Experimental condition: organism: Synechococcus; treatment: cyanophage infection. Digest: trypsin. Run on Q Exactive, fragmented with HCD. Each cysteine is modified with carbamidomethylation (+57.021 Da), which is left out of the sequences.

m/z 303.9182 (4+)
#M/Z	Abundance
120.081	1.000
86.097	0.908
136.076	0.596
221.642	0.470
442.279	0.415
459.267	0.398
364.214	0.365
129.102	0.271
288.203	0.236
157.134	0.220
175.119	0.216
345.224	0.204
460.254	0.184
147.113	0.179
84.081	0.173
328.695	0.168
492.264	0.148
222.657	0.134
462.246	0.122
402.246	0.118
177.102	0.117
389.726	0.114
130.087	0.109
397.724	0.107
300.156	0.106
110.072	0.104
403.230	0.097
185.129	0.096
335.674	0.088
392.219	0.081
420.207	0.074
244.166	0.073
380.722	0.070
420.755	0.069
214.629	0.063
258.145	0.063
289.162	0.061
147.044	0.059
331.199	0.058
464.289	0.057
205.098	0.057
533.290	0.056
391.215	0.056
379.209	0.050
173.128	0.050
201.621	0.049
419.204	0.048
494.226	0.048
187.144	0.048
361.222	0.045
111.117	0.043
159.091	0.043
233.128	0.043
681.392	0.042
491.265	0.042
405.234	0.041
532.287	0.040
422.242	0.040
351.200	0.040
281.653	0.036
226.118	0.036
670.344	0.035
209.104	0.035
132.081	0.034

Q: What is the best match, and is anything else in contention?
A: SDKVIAHWTR (very high, 99%)

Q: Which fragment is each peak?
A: 84.08 -> imm. K-NH3, 86.10 -> imm. L/I, 110.07 -> imm. H, 159.09 -> imm. W, 175.12 -> y1, 300.16 -> y4++, 335.67 -> y5++, 392.22 -> y6++, 462.25 -> y3, 670.34 -> y5

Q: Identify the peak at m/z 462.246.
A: Ion y3 is the peak at m/z 462.246: the last 3 residues (WTR), charge 1+.

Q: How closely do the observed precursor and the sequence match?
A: The error is +2.1 ppm, given a calculated m/z of 303.9176.

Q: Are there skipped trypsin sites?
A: 1, after K3.

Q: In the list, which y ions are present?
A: y1, y3, y4, y5 and y6.